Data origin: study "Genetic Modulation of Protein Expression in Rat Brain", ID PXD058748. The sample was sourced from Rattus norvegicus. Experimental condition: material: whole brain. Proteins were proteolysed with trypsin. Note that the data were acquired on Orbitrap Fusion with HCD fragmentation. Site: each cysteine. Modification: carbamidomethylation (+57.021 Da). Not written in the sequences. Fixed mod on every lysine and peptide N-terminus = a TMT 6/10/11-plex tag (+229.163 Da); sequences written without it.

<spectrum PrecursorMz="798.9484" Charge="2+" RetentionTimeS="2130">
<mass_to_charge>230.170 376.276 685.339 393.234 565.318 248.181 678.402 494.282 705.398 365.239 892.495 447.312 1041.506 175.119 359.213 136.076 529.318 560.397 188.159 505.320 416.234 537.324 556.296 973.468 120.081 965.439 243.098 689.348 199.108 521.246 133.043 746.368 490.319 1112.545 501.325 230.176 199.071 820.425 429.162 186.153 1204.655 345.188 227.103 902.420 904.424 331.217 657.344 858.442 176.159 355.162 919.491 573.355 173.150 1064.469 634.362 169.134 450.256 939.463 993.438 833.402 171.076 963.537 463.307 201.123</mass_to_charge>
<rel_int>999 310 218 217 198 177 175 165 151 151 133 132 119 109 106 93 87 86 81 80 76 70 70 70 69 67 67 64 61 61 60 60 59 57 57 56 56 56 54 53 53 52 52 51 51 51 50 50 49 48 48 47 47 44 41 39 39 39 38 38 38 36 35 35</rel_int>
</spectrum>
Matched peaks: 136.08 [immonium Y]; 230.17 [whole tag]; 365.24 [a1]; 376.28 [y1]; 393.23 [b1]; 494.28 [b2]; 505.32 [y2]; 537.32 [a3]; 565.32 [b3]; 634.36 [y3]; 678.40 [b4]; 705.40 [y4]; 820.43 [y5]; 892.50 [b6]; 919.49 [y6]; 963.54 [b7]; 1204.66 [y9]
Possible peptides:
* YTALVDAEEK (confident)
Mods: only the fixed ones; Chemical formula: C66[13C]8H119N13[15N]2O23; Mass error: +0.6 ppm; Intensity explained: 49%; Cleavages seen: 9 of 9; Neutral mass: 1595.882 Da